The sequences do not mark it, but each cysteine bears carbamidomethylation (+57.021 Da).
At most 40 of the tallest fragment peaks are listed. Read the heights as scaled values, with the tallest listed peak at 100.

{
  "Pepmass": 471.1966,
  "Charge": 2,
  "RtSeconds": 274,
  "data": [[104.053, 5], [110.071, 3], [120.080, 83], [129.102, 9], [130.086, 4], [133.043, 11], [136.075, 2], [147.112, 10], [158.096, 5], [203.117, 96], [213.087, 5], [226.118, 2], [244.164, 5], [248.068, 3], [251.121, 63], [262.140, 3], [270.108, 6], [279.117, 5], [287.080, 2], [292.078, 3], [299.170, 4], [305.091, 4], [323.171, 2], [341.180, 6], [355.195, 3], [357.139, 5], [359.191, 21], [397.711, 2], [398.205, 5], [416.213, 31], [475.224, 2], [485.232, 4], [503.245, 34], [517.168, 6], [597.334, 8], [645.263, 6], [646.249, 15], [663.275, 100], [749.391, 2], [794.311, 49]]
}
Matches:
1) FMCSGPDK, probability 99%
Modifications: only the fixed ones | Formula: C39H60N10O13S2 | Theoretical neutral mass: 940.3783 Da | Precursor mass error: +0.4 ppm | Matched intensity: 77% | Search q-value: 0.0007 | Order not fixed by the main ion series: none
Peak identities: y1 (147.11) | y2 (262.14) | y3 (359.19) | y4 (416.21) | y5 (503.25) | y6 (663.28) | y7 (794.31) | b2 (279.12) | y1-H2O (129.10) | y1-NH3 (130.09) | y3-H2O (341.18) | y4-H2O (398.21) | y5-H2O (485.23) | y6-H2O (645.26) | y6-NH3 (646.25) | a2 (251.12) | int PD (213.09) | int CS (248.07) | int GPD (270.11) | int CSG-H2O (287.08) | int MC (292.08) | int CSG (305.09) | int SGPD (357.14) | imm(M) (104.05) | imm(F) (120.08) | imm(C(cam)) (133.04)

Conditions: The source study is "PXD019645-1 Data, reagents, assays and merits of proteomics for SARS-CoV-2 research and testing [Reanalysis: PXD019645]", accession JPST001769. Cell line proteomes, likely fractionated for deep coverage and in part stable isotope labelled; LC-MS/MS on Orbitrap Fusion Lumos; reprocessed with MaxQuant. Proteins were digested with trypsin. Note that the instrument was Orbitrap Fusion Lumos.